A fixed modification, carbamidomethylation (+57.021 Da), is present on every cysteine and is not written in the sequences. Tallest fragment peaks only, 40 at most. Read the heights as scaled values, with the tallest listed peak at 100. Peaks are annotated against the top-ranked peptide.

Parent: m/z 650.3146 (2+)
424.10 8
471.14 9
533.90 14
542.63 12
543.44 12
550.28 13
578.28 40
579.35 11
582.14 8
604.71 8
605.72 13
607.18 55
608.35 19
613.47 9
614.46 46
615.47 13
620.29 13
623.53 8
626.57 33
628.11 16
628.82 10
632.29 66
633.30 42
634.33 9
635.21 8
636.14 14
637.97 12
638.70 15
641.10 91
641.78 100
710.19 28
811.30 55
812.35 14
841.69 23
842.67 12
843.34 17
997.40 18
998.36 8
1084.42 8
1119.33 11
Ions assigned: 550.28 (y4) | 710.19 (y5) | 811.30 (y6) | 997.40 (y7) | 1084.42 (y8) | 542.63 (y8^2) | 578.28 (y9^2) | 607.18 (y10^2) | 1119.33 (b10) | 471.14 (b5-H2O) | 641.10 (prec-H2O^2) | 812.35 (y6 M+1) | 998.36 (y7 M+1)
Proposed sequence: SGASWTCQQLR(+6) (prob. 99%)
Molecular formula: C47[13C]6H84N18O18S; Theoretical neutral mass: 1298.6133 Da; Matched intensity: 39%; Cleavages seen: 8 of 10; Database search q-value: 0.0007; Measured neutral mass: 1298.615 Da

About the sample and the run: The sample material stems from Mus musculus. Conditions of this sample: strain: TtT/GF; material: cultured cells; silac mix: vehicle (light) and TGFβ (heavy); fraction: fraction 21. Enzymatic digestion was performed using trypsin. The instrument was LTQ Orbitrap. Low-resolution MS/MS; allow 0.5 m/z on fragment masses.